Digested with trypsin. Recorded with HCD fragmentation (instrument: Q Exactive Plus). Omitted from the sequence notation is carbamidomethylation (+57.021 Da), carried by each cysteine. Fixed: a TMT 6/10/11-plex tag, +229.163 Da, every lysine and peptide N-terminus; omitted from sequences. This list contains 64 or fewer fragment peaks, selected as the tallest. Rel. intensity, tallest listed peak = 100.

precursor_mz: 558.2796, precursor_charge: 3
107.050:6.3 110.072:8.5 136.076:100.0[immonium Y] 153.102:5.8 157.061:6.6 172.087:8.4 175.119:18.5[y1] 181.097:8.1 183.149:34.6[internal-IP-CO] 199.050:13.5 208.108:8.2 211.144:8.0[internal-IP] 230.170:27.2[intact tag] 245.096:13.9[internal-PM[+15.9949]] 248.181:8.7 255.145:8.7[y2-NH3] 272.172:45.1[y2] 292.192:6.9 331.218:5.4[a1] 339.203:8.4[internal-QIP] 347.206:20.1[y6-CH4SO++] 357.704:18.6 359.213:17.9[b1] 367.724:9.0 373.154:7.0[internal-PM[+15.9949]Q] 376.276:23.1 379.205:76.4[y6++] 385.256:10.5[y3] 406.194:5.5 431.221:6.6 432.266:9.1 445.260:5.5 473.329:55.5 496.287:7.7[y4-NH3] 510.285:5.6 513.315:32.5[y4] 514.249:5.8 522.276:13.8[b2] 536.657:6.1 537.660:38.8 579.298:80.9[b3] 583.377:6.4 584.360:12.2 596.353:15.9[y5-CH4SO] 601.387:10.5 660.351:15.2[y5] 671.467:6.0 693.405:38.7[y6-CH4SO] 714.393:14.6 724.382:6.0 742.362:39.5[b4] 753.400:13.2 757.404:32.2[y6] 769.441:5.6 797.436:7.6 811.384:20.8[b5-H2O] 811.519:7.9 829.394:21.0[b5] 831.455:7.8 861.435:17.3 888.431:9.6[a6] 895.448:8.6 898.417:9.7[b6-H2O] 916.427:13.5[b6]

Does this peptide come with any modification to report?
Yes, report oxidation on M8.

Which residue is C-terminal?
Arginine, symbol R.

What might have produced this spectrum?
EYGYSSPM[+15.9949]QIPR
Certainty: 99%

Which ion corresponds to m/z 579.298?
mz=579.298; ion=b3; description=the first 3 residues (EYG), charge 1+

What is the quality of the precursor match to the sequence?
The calculated m/z is 558.2783, so the error is +2.4 ppm.